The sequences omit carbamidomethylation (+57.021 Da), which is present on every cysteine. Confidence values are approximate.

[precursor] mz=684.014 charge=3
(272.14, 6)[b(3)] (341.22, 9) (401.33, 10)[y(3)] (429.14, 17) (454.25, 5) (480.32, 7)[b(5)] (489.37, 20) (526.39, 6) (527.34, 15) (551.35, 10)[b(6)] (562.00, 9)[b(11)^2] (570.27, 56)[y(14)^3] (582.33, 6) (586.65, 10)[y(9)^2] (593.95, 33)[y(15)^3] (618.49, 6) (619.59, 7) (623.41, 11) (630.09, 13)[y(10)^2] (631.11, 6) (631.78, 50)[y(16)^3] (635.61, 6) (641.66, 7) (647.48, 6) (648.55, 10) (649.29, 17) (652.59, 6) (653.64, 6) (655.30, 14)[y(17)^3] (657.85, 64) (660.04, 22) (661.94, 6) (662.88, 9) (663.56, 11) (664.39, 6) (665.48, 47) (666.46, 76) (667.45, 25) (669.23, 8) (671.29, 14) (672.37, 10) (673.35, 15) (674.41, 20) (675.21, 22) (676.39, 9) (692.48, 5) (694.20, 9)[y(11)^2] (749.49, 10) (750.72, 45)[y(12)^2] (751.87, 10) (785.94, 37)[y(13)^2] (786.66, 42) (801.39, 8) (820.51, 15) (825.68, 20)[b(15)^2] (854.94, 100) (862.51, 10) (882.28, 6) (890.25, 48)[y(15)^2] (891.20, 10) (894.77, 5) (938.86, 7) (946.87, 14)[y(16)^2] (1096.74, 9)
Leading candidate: SALAHALQSSRHDCDLLR
How sure: secure, 99%
Calculated monoisotopic mass: 2049.0174 Da
Explained intensity: 34%
Species: Mus musculus
Neutral mass: 2049.020 Da
Order taken from the database: S10-R11, H12-D15, L16-R18

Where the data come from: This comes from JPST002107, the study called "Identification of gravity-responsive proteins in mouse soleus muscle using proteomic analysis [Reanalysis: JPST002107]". The sample was taken from Mus musculus. Sample conditions: strain: C57BL/6J; material: soleus muscle; treatment: hindlimb unloading. The enzyme used for digestion was trypsin. MS/MS acquired on LTQ Orbitrap Elite. Fragment tolerance: 0.5 m/z.